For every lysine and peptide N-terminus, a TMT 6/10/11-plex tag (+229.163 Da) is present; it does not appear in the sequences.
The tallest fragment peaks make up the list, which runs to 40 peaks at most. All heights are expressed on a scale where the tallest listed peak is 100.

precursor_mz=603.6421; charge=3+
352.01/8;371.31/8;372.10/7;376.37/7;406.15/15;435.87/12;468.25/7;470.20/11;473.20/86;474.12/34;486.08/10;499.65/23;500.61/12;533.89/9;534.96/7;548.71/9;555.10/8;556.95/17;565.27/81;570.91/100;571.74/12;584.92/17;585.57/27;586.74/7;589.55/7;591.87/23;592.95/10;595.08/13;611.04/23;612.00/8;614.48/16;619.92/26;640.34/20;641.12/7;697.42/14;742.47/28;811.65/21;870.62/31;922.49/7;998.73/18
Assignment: QQQQQQNGS(ph)PK (confidence 99%)
Formula: C66[13C]8H124N21[15N]2O27P; Calculated mass: 1807.8984 Da; Precursor mass error: +3.4 ppm; Backbone bonds with an ion: 8 of 10; Protein match: Aluminum tubes, isoform G (alt, Q960Y8); Position in protein: 246-256; Taxon: Drosophila melanogaster
Assigned peaks: [(376.37, "y1"), (406.15, "y5^2+"), (435.87, "b5^2+"), (468.25, "b2-H2O"), (470.20, "y6^2+"), (473.20, "y2"), (474.12, "y2 13C"), (556.95, "b7^2+"), (570.91, "precursor-H3PO4^3+"), (585.57, "b8^2+"), (589.55, "y8-H2O^2+"), (614.48, "b3"), (619.92, "b9-H3PO4^2+"), (640.34, "y3"), (697.42, "y4"), (742.47, "b4"), (811.65, "y5"), (870.62, "b5"), (922.49, "y6-NH3"), (998.73, "b6")]

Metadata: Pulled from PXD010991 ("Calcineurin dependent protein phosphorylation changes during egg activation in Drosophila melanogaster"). Taxonomy: Drosophila melanogaster. Sample details: material: mature oocytes and activated unfertilized eggs (mixed in TMT set); extract: global proteome (high-pH reversed-phase fractions combined); mixed conditions: control and calcineurin-perturbed germline, oocyte and activated egg. Proteolysis was carried out with trypsin. The mass spectrometer used for acquisition was Orbitrap Fusion. Fragment masses are of low resolution, good to about 0.5 m/z.